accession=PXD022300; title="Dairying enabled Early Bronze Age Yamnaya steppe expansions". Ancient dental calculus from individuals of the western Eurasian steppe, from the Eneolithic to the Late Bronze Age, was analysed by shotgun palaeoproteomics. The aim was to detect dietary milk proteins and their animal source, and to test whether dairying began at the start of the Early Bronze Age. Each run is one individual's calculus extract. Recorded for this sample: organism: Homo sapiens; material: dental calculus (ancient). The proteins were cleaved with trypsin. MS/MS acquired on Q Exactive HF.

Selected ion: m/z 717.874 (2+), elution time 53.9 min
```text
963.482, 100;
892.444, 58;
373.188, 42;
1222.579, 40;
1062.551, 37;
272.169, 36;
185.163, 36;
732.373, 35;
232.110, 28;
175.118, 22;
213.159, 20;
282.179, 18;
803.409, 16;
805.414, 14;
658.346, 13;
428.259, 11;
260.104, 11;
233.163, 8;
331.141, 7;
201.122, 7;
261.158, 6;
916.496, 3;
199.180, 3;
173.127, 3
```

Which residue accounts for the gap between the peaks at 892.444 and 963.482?
The gap amounts to 71.038; the matching residue is alanine (A) at residue mass 71.037.

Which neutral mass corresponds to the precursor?
A neutral mass of 1433.733 Da follows from (m/z − 1.00728) × 2.

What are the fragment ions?
175.118,y1 +R
272.169,y2 +P
428.259,y4 +GV
658.346,y6 +TE
805.414,y7 +F
892.444,y8 +S
963.482,y9 +A
1062.551,y10 +V
1222.579,y11 +C[+57.0215]
213.159,b2 +VL
373.188,b3 +C[+57.0215]
185.163,a2
232.110,internal C[+57.0215]V-CO
260.104,internal C[+57.0215]V
331.141,internal C[+57.0215]VA

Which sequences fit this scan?
VLC[+57.0215]VASFTEGVPR
Estimated confidence: 99%
Competing matches: nothing close

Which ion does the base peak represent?
For m/z 963.482, the assignment is y9: the last 9 residues (ASFTEGVPR), charge 1+.

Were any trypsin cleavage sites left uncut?
Missed sites: 0.

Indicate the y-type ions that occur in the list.
y1, y2, y4, y6, y7, y8, y9, y10 and y11.

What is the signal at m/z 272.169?
m/z 272.169 is labelled y2, which refers to the last 2 residues (PR), charge 1+.